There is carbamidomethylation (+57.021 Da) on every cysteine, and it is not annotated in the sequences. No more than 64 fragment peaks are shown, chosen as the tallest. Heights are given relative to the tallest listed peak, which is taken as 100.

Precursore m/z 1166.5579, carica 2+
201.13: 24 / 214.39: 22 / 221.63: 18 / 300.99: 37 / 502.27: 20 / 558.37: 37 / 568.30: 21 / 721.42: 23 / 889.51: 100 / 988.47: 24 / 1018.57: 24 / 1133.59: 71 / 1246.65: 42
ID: SLSQS(+79.97)FENLLDEPAYGLIQK, 45%; alternatively SLS(+79.97)QSFENLLDEPAYGLIQK, 35%; alternatively S(+79.97)LSQSFENLLDEPAYGLIQK, 5%
Precursor neutral mass: 2331.101 Da
Labelled peaks, assuming the first: y5 (558.37); y6 (721.42); y8 (889.51); y9 (1018.57); y10 (1133.59); y11 (1246.65); b2 (201.13); b9-98 (988.47); internal-PAYGL (502.27)

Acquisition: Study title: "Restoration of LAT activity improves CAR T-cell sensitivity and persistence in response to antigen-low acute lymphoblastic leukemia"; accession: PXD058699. The sample was sourced from Homo sapiens. Protease: trypsin. The spectra were recorded on Q Exactive HF-X. Peaks come from MaxQuant's processed lists, in which most multiply charged fragments are given as 1+.